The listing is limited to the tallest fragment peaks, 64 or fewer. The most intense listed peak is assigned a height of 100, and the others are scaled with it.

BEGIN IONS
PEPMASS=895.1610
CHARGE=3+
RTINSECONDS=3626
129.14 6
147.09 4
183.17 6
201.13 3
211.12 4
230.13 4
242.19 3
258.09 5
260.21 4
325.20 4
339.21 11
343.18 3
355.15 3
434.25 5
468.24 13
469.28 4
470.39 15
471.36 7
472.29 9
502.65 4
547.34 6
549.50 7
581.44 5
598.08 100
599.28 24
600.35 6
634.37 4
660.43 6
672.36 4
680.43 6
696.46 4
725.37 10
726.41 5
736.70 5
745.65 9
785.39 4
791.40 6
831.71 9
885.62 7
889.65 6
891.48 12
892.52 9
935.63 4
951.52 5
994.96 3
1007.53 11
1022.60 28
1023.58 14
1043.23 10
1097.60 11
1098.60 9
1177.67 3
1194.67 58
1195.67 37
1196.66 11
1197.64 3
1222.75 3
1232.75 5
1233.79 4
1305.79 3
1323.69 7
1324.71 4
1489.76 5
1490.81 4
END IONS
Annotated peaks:
| m/z | ion |
|---|---|
| 129.14 | y1-18 |
| 147.09 | y1 |
| 230.13 | b3 |
| 242.19 | y2-18 |
| 260.21 | y2 |
| 325.20 | b4-18 |
| 343.18 | b4 |
| 470.39 | y4 |
| 549.50 | y10^2 |
| 598.08 | y11^2 or y5 |
| 696.46 | b7 |
| 745.65 | b15^2 |
| 831.71 | y15^2 |
| 885.62 | y8 |
| 951.52 | b10 |
| 1022.60 | b11 |
| 1023.58 | b11+i |
| 1043.23 | y20^2 |
| 1097.60 | y10 |
| 1098.60 | y10+i |
| 1177.67 | y11-17 |
| 1194.67 | y11 |
| 1195.67 | y11+i |
| 1232.75 | b13 |
| 1233.79 | b13+i |
| 1305.79 | y12-18 |
| 1323.69 | y12 |
| 1324.71 | y12+i |
| 1489.76 | b15 |
| 1490.81 | b15+i |
Call: AASIKQPPGTAPLQEPPDSSLQPLLK
Est. probability: 0.99
Modified residues: none | Chemical formula: C120H199N31O38 | Calculated monoisotopic mass: 2682.4592 Da | Precursor mass error: +0.7 ppm | Intensity explained: 63% | Bond coverage: 14 of 25 | Protein: Protein MCM10 homolog (Mcm10, Q0VBD2) | Order taken from the database: A1-S3, K5-Q6, P8-T10, P12-L13, P17-D18, S19-Q22, P23-L24

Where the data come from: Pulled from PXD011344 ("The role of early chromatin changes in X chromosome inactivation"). The analysed material came from Mus musculus. Sample details: strain: TX1072 female embryonic stem cell line or derived clone; material: embryonic stem cell nuclear extract; extract: anti-FLAG immunoprecipitation, on-bead digest. Protein cleavage by trypsin. MS instrument: Orbitrap Fusion | fragmentation: HCD. Expect fragment mass errors of up to 0.5 m/z.